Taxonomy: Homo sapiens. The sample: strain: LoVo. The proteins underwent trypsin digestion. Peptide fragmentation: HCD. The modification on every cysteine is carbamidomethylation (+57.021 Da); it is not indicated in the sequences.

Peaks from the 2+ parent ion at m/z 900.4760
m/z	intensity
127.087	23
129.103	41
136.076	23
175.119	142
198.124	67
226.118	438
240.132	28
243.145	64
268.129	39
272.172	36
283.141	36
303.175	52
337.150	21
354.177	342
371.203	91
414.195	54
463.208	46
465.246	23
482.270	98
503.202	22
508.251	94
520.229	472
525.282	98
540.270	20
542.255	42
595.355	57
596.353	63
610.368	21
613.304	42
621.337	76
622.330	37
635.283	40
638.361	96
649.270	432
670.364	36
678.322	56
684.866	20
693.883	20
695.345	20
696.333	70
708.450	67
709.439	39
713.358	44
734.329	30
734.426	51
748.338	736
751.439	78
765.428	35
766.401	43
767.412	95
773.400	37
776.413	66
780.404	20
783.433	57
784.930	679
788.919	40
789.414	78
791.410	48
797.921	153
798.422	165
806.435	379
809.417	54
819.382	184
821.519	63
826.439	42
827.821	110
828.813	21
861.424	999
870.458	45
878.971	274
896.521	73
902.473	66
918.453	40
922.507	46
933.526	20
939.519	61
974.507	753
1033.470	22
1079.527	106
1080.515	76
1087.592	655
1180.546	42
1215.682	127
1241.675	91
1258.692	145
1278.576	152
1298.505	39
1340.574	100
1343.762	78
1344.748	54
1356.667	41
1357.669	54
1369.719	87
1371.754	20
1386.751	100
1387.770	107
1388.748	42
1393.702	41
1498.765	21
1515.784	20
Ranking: {"TSPQQK(carb)LIIVEGCQR": 0.99}
Calculated monoisotopic mass: 1798.9360 Da | Intensity explained: 60% | Bond coverage: 12 of 14 | Order taken from the database: T1-S2, P3-Q4
Ion assignments:
ion	m/z
y1	175.119
internal PQ-CO	198.124
internal PQ	226.118
b3-H2O	268.129
y2	303.175
internal PQQ	354.177
b4	414.195
y3	463.208
y4-NH3	503.202
y4	520.229
b5	542.255
y10-NH3++	621.337
internal PQQK(carb)L	638.361
y5	649.270
y11-H2O++	684.866
y11++	693.883
b6-H2O	695.345
b6-NH3	696.333
b6	713.358
y6	748.338
y13-NH3++	797.921
y13-NH3++ isotope	798.422
y13++	806.435
b7-NH3	809.417
b7	826.439
y7	861.424
b8-NH3	922.507
b8	939.519
y8	974.507
y9	1087.592
y10-NH3	1241.675
y10	1258.692
y11-NH3	1369.719
y11	1386.751
Another precursor seems to contribute: GNMGVCFDVPTTESER [z=2] - y7 819.382, y8 918.453, y10 1180.546, y11 1340.574